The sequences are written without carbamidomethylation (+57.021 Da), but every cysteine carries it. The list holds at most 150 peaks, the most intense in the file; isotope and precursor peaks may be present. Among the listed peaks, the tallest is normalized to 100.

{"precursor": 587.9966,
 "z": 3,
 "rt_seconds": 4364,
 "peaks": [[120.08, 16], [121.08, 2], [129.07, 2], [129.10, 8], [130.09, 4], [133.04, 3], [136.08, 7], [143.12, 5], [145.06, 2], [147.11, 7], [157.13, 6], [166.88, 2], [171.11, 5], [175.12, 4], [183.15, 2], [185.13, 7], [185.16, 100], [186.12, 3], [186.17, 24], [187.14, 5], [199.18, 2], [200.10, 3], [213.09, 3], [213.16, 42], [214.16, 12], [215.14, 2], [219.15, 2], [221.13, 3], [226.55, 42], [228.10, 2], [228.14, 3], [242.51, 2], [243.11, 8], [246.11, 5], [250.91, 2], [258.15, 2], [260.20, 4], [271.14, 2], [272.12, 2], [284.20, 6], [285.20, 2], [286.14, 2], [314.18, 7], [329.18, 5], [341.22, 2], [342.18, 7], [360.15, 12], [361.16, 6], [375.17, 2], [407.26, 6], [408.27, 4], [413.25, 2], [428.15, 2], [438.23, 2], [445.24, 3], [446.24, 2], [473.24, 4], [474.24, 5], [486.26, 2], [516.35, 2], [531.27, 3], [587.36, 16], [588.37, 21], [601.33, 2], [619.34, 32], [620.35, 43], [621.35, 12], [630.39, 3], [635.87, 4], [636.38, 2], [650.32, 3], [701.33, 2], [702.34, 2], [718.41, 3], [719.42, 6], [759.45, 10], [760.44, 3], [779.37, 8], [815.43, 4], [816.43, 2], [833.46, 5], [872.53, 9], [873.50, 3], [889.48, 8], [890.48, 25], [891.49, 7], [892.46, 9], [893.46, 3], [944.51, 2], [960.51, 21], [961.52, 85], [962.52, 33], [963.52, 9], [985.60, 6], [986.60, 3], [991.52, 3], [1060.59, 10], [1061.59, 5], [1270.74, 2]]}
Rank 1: SGTFVGDILIENGKIAK - 90%
Modifications: none; Molecular formula: C79H132N20O25; Calculated monoisotopic mass: 1760.9672 Da; Precursor error: +0.4 ppm; Share of listed intensity explained: 15%; Bonds covered: 9 of 16; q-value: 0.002; Protein: Amidohydrolase (CBS1_09760, A0ABX5QU55); Protein positions: 15-31; Neutral mass: 1760.968 Da
Explained peaks:
m/z 120.08: imm. F
m/z 121.08: imm. F M+1
m/z 129.10: y1-H2O
m/z 130.09: y1-NH3
m/z 145.06: b2
m/z 147.11: y1
m/z 228.10: b3-H2O
m/z 246.11: b3
m/z 375.17: b4-H2O
m/z 474.24: b5-H2O
m/z 516.35: y5
m/z 630.39: y6
m/z 635.87: y12 2+
m/z 636.38: y12 2+ M+1
m/z 759.45: y7
m/z 872.53: y8
m/z 890.48: b9
m/z 891.49: b9 M+1
m/z 985.60: y9
m/z 986.60: y9 M+1
m/z 1270.74: y12

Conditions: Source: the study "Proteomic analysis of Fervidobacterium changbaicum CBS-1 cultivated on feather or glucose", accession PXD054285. Species of origin: Fervidobacterium changbaicum. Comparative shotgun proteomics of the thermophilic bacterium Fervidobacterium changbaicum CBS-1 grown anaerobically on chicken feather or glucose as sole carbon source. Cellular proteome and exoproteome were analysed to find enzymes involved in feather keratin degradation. Experimental condition: strain: CBS-1; genome: CP026721. The sample was digested using trypsin. Data were collected on Orbitrap Exploris 480.